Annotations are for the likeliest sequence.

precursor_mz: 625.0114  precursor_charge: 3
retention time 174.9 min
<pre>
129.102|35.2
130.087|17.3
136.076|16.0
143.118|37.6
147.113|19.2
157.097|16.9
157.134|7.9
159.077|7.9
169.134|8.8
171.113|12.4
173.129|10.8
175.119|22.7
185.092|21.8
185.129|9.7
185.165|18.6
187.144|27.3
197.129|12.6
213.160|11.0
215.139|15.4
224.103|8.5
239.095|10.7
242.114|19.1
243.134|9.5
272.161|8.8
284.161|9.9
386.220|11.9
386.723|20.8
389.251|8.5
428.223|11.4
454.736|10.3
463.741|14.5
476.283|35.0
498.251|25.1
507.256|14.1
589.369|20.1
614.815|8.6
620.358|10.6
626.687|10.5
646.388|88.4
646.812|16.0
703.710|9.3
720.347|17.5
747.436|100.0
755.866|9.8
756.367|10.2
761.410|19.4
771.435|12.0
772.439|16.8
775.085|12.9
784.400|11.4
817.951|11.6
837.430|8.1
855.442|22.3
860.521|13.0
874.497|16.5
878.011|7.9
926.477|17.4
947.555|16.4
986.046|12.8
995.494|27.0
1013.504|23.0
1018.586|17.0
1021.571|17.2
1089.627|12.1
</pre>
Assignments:
y1 175.119
y3 389.251
y4 476.283
y5 589.369
y6 646.388
y7 747.436
y8 860.521
y9 947.555
y10 1018.586
y11 1089.627
b2 185.092
b3 284.161
b7 784.400
b8 855.442
b8(2+) 428.223
b9 926.477
b9(2+) 463.741
b10 1013.504
b10(2+) 507.256
b8-H2O 837.430
b9-H2O(2+) 454.736
b10-H2O 995.494
b10-H2O(2+) 498.251
a2 157.097
int(GL-CO) 143.118
int(LA-CO) 157.134
int(AS) 159.077
int(PV-CO) 169.134
int(GL) 171.113
int(LA) 185.129
int(LT-CO) 187.144
int(PV) 197.129
int(LT) 215.139
int(ASL) 272.161
imm(Y) 136.076
Matches:
- SPVYSHLAASLTGLSTIR | 99%
Molecular formula: C83H137N23O26
Theoretical neutral mass: 1872.0105 Da
Precursor mass error: +1.0 ppm
Matched intensity: 64%
Precursor neutral mass: 1872.012 Da
Order not shown by the fragments: S1-P2, Y4-L7, T16-I17

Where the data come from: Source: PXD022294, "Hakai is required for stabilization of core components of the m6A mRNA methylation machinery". Taxon: Drosophila melanogaster. Conditions of this sample: strain: S2R+; material: cells; genotype: control knockdown (lacZ dsRNA). The digesting enzyme was trypsin. The instrument was Q Exactive Plus, and the fragmentation method was HCD.